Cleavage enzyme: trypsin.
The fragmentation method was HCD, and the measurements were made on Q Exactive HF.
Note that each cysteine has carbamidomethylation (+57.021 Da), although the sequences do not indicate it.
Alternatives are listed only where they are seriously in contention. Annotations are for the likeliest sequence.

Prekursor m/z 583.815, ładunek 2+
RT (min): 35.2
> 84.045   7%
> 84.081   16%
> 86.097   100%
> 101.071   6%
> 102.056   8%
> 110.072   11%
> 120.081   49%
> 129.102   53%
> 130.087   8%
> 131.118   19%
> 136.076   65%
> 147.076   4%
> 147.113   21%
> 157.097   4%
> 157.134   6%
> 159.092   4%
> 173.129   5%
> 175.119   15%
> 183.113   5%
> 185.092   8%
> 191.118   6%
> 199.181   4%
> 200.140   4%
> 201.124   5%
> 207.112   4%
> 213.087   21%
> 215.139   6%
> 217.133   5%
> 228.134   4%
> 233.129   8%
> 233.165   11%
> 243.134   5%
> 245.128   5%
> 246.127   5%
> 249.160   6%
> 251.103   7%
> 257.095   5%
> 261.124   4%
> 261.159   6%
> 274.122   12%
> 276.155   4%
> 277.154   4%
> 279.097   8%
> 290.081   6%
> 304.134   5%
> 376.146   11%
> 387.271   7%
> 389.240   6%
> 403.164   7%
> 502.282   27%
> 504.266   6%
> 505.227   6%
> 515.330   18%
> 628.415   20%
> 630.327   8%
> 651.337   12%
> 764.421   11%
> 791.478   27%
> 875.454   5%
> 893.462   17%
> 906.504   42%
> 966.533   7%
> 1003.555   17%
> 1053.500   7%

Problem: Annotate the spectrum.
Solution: [(84.05, "Q-NH3 immonium"), (86.10, "L/I immonium"), (101.07, "Q immonium"), (136.08, "Y immonium"), (175.12, "y1"), (185.09, "internal-PD-CO"), (213.09, "internal-PD"), (233.13, "a2"), (249.16, "internal-YL-CO"), (251.10, "internal-DY-CO"), (261.12, "b2"), (277.15, "internal-YL"), (279.10, "internal-DY"), (376.15, "b3"), (387.27, "y3"), (502.28, "y8^2"), (515.33, "y4"), (628.42, "y5"), (791.48, "y6"), (906.50, "y7"), (1003.56, "y8")]

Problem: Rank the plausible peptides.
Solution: YPDYLQIVR (prob. 0.99)
Further peaks fit a co-eluting peptide: LCEIFDLEK (2+, m/z 583.79): y1 147.11, b2 274.12, y2 276.16, y3 389.24, b3 403.16, y4 504.27, y5 651.34, y6 764.42, y7 893.46